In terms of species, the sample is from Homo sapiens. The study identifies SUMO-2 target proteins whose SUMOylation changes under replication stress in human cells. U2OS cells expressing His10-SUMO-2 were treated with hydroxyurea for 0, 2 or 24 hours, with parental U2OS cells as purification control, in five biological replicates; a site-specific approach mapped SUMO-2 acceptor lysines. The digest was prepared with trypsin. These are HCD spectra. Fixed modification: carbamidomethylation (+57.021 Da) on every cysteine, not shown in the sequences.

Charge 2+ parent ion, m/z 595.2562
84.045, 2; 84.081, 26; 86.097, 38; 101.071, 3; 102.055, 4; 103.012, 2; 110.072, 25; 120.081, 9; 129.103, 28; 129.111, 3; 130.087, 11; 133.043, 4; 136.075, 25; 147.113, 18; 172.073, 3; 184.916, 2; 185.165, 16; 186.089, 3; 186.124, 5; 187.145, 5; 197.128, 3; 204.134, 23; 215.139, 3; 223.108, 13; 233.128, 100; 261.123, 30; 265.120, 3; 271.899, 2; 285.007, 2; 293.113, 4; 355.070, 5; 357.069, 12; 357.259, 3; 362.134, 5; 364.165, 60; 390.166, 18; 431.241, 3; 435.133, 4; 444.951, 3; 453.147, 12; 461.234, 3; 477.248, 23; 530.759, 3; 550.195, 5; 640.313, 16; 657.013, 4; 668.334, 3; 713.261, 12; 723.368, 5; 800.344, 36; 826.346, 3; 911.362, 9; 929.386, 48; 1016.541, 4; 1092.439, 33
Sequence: PYECYICGK
Posterior probability: 0.99
PTMs: only the fixed ones | Explained intensity: 79% | Bonds covered: 8 of 8 | Protein's organism: Homo sapiens | Measured neutral mass: 1188.498 Da | Residues the ladder does not order: none
Fragment matches: 233.13 a2 | 364.17 y3 | 929.39 y7 | 86.10 imm(L/I) | 800.34 y6 | 1092.44 y8 | 261.12 b2 | 129.10 y1-H2O | 84.08 imm(K-NH3) | 136.08 imm(Y) | 204.13 y2 | 477.25 y4 | 390.17 b3 | 147.11 y1 | 640.31 y5 | 453.15 int. YEC | 713.26 b5 | 130.09 y1-NH3 | 186.12 y2-H2O | 550.20 b4 | 435.13 int. YEC-H2O | 293.11 int. YE | 102.06 imm(E) | 133.04 imm(C(cam)) | 826.35 b6 | 265.12 int. YE-CO | 84.05 imm(E-H2O)